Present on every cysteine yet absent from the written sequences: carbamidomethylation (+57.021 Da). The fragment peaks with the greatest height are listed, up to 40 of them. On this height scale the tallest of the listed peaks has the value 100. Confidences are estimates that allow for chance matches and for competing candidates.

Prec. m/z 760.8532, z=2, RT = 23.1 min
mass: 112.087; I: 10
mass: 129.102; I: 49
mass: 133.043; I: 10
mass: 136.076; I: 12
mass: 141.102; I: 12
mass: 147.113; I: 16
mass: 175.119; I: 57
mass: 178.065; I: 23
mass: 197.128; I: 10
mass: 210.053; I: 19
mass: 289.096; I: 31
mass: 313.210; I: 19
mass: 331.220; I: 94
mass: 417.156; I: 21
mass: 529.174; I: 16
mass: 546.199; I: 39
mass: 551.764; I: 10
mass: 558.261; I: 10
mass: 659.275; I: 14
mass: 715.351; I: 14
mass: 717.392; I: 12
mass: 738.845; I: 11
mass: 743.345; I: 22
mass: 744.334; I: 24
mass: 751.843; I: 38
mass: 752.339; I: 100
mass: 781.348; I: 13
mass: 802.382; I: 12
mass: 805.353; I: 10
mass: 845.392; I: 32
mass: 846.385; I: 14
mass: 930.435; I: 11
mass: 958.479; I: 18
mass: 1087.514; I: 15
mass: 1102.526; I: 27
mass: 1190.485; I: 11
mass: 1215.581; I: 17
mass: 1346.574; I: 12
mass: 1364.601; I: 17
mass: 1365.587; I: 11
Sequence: CQQEITWEDRR
ID confidence: 99%
Modified residues: only the fixed ones | Chemical formula: C62H97N21O22S | Theoretical neutral mass: 1519.6838 Da | Explained intensity: 60% | Bonds covered: 5 of 10 | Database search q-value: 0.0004 | Protein's organism: Toxoplasma gondii | Precursor neutral mass: 1519.692 Da | Order not fixed by the main ion series: C1-Q2, I5-D9
Fragment ions:
175.119: y(1)
331.220: y(2)
289.096: b(2)
417.156: b(3)
546.199: b(4)
1190.485: b(9)
1346.574: b(10)
313.210: y(2)-H2O
558.261: y(4)-NH3
845.392: y(6)-NH3
958.479: y(7)-NH3
1087.514: y(8)-NH3
1215.581: y(9)-NH3
529.174: b(4)-NH3
133.043: a(1)
751.843: p-H2O++
752.339: p-NH3++
112.087: imm R-NH3

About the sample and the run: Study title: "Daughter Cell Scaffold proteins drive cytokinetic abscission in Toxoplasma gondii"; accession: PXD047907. The sample was taken from Toxoplasma gondii GT1. Experimental condition: material: tachyzoites. Digestion enzyme: trypsin. Acquisition was done on Q Exactive.